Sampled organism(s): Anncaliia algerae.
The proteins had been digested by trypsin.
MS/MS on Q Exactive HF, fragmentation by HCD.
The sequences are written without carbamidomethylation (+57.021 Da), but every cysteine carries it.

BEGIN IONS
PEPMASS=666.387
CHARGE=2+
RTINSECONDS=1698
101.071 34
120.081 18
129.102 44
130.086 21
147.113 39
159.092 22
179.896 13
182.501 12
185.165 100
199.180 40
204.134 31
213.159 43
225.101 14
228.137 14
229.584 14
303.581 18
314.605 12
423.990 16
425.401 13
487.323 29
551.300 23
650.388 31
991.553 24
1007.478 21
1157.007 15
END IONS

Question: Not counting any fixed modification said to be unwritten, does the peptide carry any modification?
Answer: Negative.

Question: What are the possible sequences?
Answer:
* IVQNNIYGLLGK (0.99)

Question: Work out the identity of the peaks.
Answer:
101.071  immonium Q
129.102  y1-H2O
130.086  y1-NH3
147.113  y1
185.165  a2
204.134  y2
213.159  b2
487.323  y5
551.300  b5-H2O
650.388  y6
991.553  y9

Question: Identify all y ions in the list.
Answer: y1, y2, y5, y6 and y9.

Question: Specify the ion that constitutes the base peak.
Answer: m/z 185.165, ion a2, the first 2 residues (IV), charge 1+, minus CO.

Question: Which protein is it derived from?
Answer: ABC transporter domain-containing protein (H312_00257, A0A059F5G9), residues 113 to 124.